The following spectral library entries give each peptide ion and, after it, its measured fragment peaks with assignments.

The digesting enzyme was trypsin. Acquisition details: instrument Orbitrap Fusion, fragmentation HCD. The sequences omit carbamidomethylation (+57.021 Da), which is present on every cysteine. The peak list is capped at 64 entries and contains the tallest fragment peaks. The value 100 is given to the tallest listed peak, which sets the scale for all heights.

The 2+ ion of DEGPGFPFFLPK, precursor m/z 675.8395
> mass=120.081, height=61 [imm F]
> mass=127.086, height=21
> mass=129.066, height=8
> mass=129.102, height=44 [y1-18]
> mass=130.086, height=25 [y1-17]
> mass=136.075, height=43
> mass=143.118, height=8
> mass=147.112, height=45 [y1]
> mass=155.081, height=33
> mass=159.091, height=12
> mass=169.133, height=10
> mass=173.128, height=9
> mass=173.462, height=38
> mass=175.118, height=12
> mass=181.060, height=12
> mass=183.112, height=9
> mass=185.164, height=11
> mass=197.128, height=12
> mass=199.180, height=16
> mass=200.139, height=42
> mass=201.123, height=16
> mass=211.144, height=9
> mass=212.102, height=27 [internal-GPG]
> mass=213.087, height=8
> mass=215.139, height=10
> mass=217.081, height=48 [a2]
> mass=217.134, height=9
> mass=226.154, height=16 [y2-18]
> mass=227.175, height=12
> mass=228.134, height=18
> mass=229.117, height=10
> mass=230.113, height=11
> mass=233.164, height=9
> mass=240.098, height=9
> mass=243.133, height=9
> mass=244.165, height=98 [y2]
> mass=245.076, height=41 [b2]
> mass=245.128, height=19
> mass=246.181, height=19
> mass=250.118, height=9
> mass=258.108, height=9
> mass=302.098, height=11 [b3]
> mass=302.149, height=15 [internal-PGF]
> mass=331.176, height=47
> mass=356.192, height=12
> mass=357.249, height=18 [y3]
> mass=359.171, height=11 [internal-GPGF]
> mass=359.264, height=12
> mass=392.196, height=62 [internal-FPF]
> mass=417.176, height=15
> mass=432.281, height=9
> mass=477.285, height=14
> mass=504.317, height=9 [y4]
> mass=505.280, height=32 [internal-PFFL]
> mass=525.294, height=14 [y9(2+)]
> mass=658.449, height=12
> mass=748.438, height=100 [y6]
> mass=771.534, height=12
> mass=895.504, height=12 [y7]
> mass=952.526, height=23 [y8]
> mass=998.657, height=16
> mass=1049.578, height=15 [y9]
> mass=1106.601, height=13 [y10]
> mass=1126.715, height=11
How sure: 99%